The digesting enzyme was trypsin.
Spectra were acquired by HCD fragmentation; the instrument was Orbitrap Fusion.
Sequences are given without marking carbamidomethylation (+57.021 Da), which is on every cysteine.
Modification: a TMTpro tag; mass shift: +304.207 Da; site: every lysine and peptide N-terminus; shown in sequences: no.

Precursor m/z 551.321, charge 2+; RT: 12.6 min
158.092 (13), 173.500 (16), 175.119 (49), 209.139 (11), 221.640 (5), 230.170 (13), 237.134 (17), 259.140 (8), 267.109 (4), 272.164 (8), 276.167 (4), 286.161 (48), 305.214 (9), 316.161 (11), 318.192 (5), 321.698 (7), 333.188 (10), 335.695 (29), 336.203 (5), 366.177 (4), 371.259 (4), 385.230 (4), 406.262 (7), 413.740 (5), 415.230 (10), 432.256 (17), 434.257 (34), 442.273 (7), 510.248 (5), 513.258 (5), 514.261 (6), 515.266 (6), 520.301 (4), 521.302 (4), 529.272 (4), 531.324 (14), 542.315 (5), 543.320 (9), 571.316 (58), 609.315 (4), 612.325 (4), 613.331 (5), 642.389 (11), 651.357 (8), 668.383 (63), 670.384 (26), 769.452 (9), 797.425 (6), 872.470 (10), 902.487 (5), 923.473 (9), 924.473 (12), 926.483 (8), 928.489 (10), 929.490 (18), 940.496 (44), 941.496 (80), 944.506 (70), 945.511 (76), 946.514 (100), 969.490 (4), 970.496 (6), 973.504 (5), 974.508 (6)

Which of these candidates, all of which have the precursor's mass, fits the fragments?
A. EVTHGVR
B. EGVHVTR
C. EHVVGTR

C. Matched b and y ions per candidate: 3 for A, 5 for B and 12 for C.

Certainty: almost certain, 99%
Fragment ions:
158.092	y1-17
175.119	y1
259.140	y2-17
276.167	y2
305.214	whole tag
316.161	y3-17
333.188	y3
336.203	int HVV
385.230	b4^2+
406.262	a1
413.740	b5^2+
415.230	y4-17
432.256	y4
434.257	b1
531.324	y5
542.315	precursor-18^2+
543.320	a2
571.316	b2
642.389	a3
651.357	y6-17
668.383	y6
670.384	b3
769.452	b4